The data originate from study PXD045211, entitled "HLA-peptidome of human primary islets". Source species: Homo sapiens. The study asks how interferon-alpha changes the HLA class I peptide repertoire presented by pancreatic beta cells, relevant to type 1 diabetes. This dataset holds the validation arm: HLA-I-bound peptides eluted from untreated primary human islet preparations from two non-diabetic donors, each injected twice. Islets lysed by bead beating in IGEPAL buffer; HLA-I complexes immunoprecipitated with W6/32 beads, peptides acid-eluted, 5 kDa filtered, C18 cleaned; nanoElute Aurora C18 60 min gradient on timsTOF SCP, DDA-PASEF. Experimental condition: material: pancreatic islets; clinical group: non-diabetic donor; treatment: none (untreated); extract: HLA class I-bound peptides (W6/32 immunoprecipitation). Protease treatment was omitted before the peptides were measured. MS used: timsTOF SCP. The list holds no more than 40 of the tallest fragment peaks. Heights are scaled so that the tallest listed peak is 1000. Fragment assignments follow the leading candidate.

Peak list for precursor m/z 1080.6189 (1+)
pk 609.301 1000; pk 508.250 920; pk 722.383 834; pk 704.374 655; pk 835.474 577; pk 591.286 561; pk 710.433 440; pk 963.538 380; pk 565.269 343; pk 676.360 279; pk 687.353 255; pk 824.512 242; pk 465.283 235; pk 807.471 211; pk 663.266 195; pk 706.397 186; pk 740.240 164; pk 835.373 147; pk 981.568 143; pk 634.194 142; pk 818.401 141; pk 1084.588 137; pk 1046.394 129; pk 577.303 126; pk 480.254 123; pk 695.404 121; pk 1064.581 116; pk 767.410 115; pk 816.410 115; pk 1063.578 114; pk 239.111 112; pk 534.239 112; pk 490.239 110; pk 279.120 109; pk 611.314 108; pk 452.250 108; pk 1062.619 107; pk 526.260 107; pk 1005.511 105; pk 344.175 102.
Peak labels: b5 (609.301), b4 (508.250), b6 (722.383), b6-H2O (704.374), b7 (835.474), b5-H2O (591.286), y6 (710.433), b8 (963.538), internal IHTI (465.283), a7 (807.471), a4 (480.254), prec-NH3 13C (1064.581), prec-NH3 (1063.578), internal HT (239.111), b4-H2O (490.239), prec-H2O (1062.619)
Possible sequences:
- EQIHTILQV	99%
Modifications: none
Elemental formula: C48H81N13O15
Theoretical neutral mass: 1079.5975 Da
Cleavages seen: 6 of 8
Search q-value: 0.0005
Organism: Homo sapiens
Order taken from the database: E1-I3